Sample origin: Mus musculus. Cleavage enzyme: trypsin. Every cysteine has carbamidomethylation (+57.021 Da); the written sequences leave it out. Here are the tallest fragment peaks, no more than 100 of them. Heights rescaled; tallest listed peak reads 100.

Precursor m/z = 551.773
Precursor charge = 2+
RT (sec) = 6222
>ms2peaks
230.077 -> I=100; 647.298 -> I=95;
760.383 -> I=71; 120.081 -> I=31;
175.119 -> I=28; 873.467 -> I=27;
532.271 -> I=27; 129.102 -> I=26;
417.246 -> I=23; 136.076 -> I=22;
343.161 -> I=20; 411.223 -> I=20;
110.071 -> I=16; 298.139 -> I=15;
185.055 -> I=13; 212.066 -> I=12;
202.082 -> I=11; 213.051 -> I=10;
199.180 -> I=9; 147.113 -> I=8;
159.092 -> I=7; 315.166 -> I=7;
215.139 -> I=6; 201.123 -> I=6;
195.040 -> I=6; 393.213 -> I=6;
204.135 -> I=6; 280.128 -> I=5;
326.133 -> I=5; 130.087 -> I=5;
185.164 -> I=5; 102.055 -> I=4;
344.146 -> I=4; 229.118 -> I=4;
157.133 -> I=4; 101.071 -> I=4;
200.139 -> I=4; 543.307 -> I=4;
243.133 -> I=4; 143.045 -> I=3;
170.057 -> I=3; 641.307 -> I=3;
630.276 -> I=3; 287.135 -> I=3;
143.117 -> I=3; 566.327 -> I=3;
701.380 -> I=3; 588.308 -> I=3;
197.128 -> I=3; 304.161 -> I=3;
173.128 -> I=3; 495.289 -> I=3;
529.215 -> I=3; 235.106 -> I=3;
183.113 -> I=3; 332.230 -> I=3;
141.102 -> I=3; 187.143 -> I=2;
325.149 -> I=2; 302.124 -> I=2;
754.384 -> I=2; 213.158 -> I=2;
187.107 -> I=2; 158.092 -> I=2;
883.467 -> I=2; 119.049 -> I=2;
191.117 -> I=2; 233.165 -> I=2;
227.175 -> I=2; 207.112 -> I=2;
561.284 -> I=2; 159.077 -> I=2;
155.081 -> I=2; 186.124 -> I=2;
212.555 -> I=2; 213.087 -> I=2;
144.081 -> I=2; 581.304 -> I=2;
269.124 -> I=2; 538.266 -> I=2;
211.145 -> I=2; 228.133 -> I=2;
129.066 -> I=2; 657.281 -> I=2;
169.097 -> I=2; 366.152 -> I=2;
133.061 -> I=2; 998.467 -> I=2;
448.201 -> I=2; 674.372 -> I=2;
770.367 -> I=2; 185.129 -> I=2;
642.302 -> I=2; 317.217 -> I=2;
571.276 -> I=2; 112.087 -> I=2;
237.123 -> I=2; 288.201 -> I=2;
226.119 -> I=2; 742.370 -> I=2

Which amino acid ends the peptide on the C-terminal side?
It is arginine (R).

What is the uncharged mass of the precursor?
1101.531 Da, which is the difference m/z − 1.00728 multiplied by 2.

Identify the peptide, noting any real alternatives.
DNLIDDLQ[Deamidated]R
How sure: 99%
Other possibilities: none found

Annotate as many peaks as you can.
immonium R-NH3	112.09
y1-NH3+	158.09
y1+	175.12
internal LI-CO	199.18
internal NL-CO	200.14
internal ID-CO	201.12
a2+	202.08
b2-H2O+	212.07
b2-NH3+	213.05
internal LQ[Deamidated]-CO	215.14
internal LI	227.18
internal NL	228.13
internal ID	229.12
b2+	230.08
internal LQ[Deamidated]	243.13
y2-NH3+	287.14
y2+	304.16
a3+	315.17
b3-H2O+	325.15
b3-NH3+	326.13
b3+	343.16
internal IDD	344.15
y3+	417.25
y4+	532.27
b5+	571.28
y5-NH3+	630.28
y5+	647.30
y6-H2O+	742.37
y6+	760.38
y7+	873.47

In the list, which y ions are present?
y1, y2, y3, y4, y5, y6 and y7.

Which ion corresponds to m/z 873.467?
m/z 873.467 is y7+: the last 7 residues (LIDDLQR), charge 1+.

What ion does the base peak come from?
The identity of the m/z 230.077 peak is b2+: the first 2 residues (DN), charge 1+.